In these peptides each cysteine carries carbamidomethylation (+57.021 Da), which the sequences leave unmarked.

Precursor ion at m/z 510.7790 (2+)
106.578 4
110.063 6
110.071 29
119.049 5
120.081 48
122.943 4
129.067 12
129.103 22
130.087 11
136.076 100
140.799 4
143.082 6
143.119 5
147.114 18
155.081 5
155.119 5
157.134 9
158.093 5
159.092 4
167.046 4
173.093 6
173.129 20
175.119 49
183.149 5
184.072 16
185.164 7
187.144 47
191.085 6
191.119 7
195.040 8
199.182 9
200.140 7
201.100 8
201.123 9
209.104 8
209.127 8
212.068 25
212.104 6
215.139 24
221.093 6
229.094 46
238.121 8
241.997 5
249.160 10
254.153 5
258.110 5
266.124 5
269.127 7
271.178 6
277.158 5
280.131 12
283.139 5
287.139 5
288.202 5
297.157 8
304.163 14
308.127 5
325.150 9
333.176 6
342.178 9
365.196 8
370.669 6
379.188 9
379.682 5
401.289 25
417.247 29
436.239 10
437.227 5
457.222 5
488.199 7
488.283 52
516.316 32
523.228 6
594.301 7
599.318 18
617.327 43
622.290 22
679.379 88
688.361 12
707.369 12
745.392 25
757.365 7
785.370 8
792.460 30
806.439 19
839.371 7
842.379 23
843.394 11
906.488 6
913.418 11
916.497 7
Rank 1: NNIYDILR
ID confidence: confident, 99%
Close rivals: none close
Modifications: none | Chemical formula: C45H73N13O14 | Precursor mass error: +3.4 ppm | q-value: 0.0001
Peak assignments:
  136.08 Imm-Y
  158.09 y_1-NH3
  175.12 y_1
  201.10 a_2
  212.07 b_2-NH3
  229.09 b_2
  271.18 y_2-NH3
  288.20 y_2
  325.15 b_3-NH3
  342.18 b_3
  401.29 y_3
  516.32 y_4
  679.38 y_5
  792.46 y_6

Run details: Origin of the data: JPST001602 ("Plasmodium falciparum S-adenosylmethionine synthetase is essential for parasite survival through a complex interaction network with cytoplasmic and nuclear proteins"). Sample details: organism: Plasmodium falciparum; strain: NF54; extract: streptavidin pull-down of biotinylated proteins; method: nanoLC-MS/MS Orbitrap Exploris 480 DDA positive mode. Peptides were produced with trypsin as the protease. Peptide fragmentation: HCD.